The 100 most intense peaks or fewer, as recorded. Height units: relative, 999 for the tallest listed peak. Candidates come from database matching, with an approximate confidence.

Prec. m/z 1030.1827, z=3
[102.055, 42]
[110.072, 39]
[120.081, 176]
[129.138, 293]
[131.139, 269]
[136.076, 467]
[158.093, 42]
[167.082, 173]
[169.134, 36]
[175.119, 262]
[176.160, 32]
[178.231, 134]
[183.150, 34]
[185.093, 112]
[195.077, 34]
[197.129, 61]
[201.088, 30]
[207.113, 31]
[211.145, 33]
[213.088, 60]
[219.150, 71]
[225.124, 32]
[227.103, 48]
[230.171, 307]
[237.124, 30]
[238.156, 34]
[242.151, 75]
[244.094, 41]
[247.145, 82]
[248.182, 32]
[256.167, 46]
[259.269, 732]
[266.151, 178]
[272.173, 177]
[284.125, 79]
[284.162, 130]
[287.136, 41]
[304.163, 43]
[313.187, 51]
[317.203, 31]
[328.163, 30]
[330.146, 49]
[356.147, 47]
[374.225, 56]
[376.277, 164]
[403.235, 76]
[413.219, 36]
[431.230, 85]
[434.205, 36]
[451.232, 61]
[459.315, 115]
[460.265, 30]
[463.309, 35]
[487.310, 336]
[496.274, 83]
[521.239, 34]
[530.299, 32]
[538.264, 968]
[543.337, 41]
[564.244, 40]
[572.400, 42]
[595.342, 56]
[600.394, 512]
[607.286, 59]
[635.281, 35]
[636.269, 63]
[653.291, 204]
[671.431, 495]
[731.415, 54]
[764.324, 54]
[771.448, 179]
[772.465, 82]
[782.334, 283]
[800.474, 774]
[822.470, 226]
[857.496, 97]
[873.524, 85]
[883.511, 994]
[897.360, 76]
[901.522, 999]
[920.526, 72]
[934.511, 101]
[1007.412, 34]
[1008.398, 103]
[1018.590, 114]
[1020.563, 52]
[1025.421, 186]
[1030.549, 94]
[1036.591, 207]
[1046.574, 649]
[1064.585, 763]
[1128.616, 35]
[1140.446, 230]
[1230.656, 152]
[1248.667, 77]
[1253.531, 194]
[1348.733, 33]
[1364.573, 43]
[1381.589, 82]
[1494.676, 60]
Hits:
  [TMT6plex]-SGILAETYPSVFVIQLDQDEN[Deamidated]SFER at M+1, probability 0.90
Modified residues: a TMT 6/10/11-plex tag on the N-terminus and deamidation on N21 | Calculated mass: 3086.5287 Da | Bond coverage: 21 of 24 | Protein's organism: Bacillus subtilis | Precursor neutral mass: 3087.526 Da (M+1 peak) | Residues the ladder does not order: P9-S10, V11-V13
Peak identities:
m/z 102.06: Imm-E
m/z 120.08: Imm-F
m/z 129.14: tag reporter
m/z 131.14: tag reporter
m/z 136.08: Imm-Y
m/z 158.09: y1-NH3
m/z 167.08: int. PS-H2O
m/z 175.12: y1
m/z 185.09: int. PS
m/z 201.09: int. AE
m/z 219.15: int. VF-CO
m/z 230.17: intact tag
m/z 242.15: int. IQ
m/z 244.09: int. DQ
m/z 247.15: int. VF
m/z 266.15: int. PSV-H2O
m/z 284.16: int. PSV
m/z 287.14: y2-NH3
m/z 304.16: y2
m/z 317.20: b1
m/z 374.23: b2
m/z 431.23: int. PSVF
m/z 434.21: y3-NH3
m/z 451.23: y3
m/z 459.32: a3
m/z 487.31: b3
m/z 521.24: y4-NH3
m/z 530.30: int. PSVFV
m/z 538.26: y4
m/z 572.40: a4
m/z 600.39: b4
m/z 635.28: y5-H2O
m/z 636.27: y5-NH3
m/z 653.29: y5
m/z 671.43: b5
m/z 764.32: y6-H2O
m/z 782.33: y6
m/z 800.47: b6
m/z 873.52: a7
m/z 883.51: b7-H2O
m/z 897.36: y7
m/z 901.52: b7
m/z 1007.41: y8-H2O
m/z 1008.40: y8-NH3
m/z 1025.42: y8
m/z 1036.59: a8
m/z 1046.57: b8-H2O
m/z 1064.59: b8
m/z 1140.45: y9
m/z 1230.66: b10-H2O
m/z 1248.67: b10
m/z 1253.53: y10
m/z 1364.57: y11-NH3
m/z 1381.59: y11
m/z 1494.68: y12

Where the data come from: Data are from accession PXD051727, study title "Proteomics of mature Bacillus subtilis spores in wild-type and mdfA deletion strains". Sample origin: Bacillus subtilis PY79. Sample details: strain: PY79; material: mature spores; extract: high pH reversed-phase peptide fraction; fraction: 3. Protein digestion was performed with trypsin. Mass spectrometer: Orbitrap Fusion.